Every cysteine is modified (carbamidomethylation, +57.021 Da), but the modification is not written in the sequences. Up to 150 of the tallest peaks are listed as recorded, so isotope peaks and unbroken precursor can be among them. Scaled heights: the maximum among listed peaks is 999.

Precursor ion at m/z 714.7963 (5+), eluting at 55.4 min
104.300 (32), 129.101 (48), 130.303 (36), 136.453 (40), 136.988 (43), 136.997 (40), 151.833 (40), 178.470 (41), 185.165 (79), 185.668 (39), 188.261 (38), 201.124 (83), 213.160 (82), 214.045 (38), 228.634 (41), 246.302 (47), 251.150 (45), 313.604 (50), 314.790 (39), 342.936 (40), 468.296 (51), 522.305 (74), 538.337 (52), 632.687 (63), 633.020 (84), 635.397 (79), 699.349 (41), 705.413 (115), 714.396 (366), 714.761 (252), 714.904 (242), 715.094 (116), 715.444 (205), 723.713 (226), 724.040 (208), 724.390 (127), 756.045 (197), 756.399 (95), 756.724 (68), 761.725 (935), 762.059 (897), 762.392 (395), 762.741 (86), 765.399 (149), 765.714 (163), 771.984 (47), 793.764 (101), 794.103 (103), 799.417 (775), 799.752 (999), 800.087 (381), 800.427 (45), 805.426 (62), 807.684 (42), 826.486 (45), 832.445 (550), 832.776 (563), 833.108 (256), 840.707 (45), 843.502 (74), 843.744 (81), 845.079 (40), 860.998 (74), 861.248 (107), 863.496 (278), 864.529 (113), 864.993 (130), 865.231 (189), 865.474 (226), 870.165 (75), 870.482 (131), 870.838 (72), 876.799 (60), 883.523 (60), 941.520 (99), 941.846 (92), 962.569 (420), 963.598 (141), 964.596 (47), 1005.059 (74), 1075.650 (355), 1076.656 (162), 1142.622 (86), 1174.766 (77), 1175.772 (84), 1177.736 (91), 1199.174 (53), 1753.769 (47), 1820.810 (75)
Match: ISAIHILDVLVLNGTDVREQHFNQRIQLAEK
Estimated confidence: probable, 90%
Other possibilities: n/a
Modifications: none
Monoisotopic mass: 3568.9478 Da
Precursor error: -0.8 ppm
Matched intensity: 59%
Bond coverage: 12 of 30
Protein match: Cap-specific mRNA (nucleoside-2'-O-)-methyltransferase 1 (CMTR1, Q8N1G2)
Protein's organism: Homo sapiens
Identified fragments: 129.101 [y1-H2O], 185.165 [internal-VL-CO], 201.124 [b2], 213.160 [internal-VL], 251.150 [internal-IH], 522.305 [b5], 538.337 [b10^2+], 632.687 [y15^3+], 633.020 [y15^3+ M+1], 635.397 [b6], 723.713 [y18^3+], 756.399 [y12^2+], 761.725 [y19^3+], 762.059 [y19^3+ M+1], 762.392 [y19^3+ M+2], 799.417 [y20^3+], 799.752 [y20^3+ M+1], 800.087 [y20^3+ M+2], 800.427 [y20^3+ M+3], 832.445 [y21^3+], 832.776 [y21^3+ M+1], 833.108 [y21^3+ M+2], 863.496 [b8], 941.520 [y24^3+], 941.846 [y24^3+ M+1], 962.569 [b9], 1075.650 [b10], 1076.656 [b10 M+1]

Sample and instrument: The sample originates from Homo sapiens. Digestion was done with trypsin. Dissociation method: HCD.